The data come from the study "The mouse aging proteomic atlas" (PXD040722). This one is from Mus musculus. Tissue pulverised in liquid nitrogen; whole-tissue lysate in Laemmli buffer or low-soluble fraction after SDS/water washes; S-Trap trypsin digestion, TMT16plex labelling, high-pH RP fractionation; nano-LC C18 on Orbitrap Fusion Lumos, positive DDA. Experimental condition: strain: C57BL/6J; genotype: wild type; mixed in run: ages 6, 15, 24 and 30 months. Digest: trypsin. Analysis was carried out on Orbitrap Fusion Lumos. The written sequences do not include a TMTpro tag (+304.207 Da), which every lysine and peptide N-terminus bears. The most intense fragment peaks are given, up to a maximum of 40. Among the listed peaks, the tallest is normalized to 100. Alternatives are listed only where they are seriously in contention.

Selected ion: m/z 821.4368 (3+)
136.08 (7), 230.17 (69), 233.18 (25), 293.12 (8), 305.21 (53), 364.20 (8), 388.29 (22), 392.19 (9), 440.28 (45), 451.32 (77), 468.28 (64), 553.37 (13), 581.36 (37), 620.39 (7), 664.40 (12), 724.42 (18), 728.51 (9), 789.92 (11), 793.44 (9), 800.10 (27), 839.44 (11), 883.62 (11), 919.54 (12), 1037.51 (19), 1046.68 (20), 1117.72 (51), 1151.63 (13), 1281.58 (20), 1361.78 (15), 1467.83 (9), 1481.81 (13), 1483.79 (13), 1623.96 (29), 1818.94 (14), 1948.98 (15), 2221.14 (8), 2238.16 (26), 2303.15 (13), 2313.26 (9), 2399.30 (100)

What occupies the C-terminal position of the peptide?
Lysine (K).

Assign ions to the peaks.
[(136.08, "Imm-Y"), (305.21, "whole tag"), (440.28, "a1"), (451.32, "y1"), (468.28, "b1"), (553.37, "a2"), (581.36, "b2"), (664.40, "b3-CH4SO"), (793.44, "b4-CH4SO"), (800.10, "p-CH4SO^3"), (883.62, "y2"), (1037.51, "b6-CH4SO"), (1046.68, "y3"), (1117.72, "y4"), (1281.58, "b8-CH4SO"), (1361.78, "y6")]

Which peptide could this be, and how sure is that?
YLM[Oxidation]EEDEDAYKK
How sure: very strong